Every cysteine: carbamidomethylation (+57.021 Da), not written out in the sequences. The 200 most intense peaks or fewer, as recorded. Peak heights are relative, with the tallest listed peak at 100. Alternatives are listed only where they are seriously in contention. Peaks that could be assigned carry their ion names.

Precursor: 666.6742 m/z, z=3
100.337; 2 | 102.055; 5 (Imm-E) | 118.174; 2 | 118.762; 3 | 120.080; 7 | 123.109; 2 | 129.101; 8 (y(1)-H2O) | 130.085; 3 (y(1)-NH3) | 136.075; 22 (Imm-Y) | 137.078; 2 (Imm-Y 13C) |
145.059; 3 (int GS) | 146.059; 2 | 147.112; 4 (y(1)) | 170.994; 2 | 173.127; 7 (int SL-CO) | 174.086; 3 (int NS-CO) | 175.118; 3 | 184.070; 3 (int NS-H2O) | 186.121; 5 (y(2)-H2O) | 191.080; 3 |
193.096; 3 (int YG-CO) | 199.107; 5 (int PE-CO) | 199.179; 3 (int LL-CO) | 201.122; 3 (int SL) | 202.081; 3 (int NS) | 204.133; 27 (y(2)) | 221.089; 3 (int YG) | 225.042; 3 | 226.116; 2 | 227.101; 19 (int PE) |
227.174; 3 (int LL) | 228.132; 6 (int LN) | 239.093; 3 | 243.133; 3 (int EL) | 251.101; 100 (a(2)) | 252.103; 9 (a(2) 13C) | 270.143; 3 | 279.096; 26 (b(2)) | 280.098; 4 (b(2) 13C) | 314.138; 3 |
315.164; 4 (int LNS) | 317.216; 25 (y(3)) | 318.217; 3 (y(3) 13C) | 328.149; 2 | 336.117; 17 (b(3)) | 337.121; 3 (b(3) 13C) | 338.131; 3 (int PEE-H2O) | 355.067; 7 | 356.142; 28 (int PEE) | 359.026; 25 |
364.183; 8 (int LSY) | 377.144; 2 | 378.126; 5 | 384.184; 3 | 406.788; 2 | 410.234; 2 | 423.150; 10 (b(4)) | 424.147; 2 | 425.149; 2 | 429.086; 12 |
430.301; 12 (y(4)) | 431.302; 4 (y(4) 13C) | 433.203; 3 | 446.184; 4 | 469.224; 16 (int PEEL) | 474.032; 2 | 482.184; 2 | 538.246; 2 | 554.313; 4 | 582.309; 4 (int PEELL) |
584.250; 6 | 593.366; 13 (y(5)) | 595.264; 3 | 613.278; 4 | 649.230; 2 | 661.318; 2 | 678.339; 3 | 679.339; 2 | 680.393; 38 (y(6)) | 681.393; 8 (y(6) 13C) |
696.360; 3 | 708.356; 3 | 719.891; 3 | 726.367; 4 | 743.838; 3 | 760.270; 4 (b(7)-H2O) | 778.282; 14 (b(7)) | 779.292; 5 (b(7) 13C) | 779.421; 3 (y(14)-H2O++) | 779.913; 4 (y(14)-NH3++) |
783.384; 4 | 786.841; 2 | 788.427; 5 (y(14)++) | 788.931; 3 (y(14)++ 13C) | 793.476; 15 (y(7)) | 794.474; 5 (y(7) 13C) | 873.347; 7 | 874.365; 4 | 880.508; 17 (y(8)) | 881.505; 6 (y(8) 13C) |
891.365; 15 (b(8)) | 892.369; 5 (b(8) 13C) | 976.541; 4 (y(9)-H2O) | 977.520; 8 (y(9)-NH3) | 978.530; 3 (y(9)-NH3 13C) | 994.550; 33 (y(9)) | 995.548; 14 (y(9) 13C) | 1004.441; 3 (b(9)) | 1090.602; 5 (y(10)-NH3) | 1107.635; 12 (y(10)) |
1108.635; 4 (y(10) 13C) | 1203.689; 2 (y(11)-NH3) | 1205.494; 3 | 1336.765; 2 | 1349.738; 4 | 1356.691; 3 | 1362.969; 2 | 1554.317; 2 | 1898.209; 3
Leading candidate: DYGSPEELLNSLSYLLGK
Chance of being right: 99%
PTMs: none
Formula: C90H140N20O31
Intensity explained: 77%
Bonds covered: 14 of 17
Protein match: 23 kDa subunit of oxygen evolving system of photosystem II (AXG93_3817s1310, A0A176W0G6)
Observed mass: 1997.001 Da

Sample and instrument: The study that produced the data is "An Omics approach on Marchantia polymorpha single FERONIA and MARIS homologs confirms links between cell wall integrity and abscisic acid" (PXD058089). Sample species: Marchantia polymorpha. The digesting enzyme was trypsin. Measured on Q Exactive Plus (HCD).